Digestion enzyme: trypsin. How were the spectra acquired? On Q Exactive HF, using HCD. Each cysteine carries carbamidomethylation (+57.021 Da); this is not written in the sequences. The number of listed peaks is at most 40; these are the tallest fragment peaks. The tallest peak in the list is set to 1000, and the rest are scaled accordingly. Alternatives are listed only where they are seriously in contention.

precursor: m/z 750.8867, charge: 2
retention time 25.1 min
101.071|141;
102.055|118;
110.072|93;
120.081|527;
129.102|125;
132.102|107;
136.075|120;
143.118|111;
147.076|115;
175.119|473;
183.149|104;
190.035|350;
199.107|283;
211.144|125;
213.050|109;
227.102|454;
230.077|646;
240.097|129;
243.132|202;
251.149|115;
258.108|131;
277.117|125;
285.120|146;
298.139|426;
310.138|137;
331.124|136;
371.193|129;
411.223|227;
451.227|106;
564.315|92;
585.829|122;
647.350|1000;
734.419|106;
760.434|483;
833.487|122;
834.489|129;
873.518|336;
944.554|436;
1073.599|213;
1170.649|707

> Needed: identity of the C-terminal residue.
Arginine, i.e. R.

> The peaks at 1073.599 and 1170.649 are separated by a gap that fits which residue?
That is a gap of 97.050, so it matches proline (P) (residue mass 97.053).

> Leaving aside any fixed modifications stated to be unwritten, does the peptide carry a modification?
None to report.

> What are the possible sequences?
DNTPEALLPLFDR
How sure: confident
Close rivals: none

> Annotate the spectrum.
102.055 = E immonium, 120.081 = F immonium, 175.119 = y1, 183.149 = internal LP-CO, 199.107 = internal TP, 211.144 = internal LP, 213.050 = b2-NH3, 227.102 = internal PE, 230.077 = b2, 298.139 = internal PEA, 331.124 = b3, 411.223 = internal PEAL, 585.829 = y10 2+, 647.350 = y5, 760.434 = y6, 873.518 = y7, 944.554 = y8, 1073.599 = y9, 1170.649 = y10

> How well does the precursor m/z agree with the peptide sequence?
By calculation the m/z is 750.8883, which means an error of -2.1 ppm.

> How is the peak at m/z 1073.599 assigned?
What appears at m/z 1073.599 is y9, namely the last 9 residues (EALLPLFDR), charge 1+.

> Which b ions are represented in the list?
b2 and b3.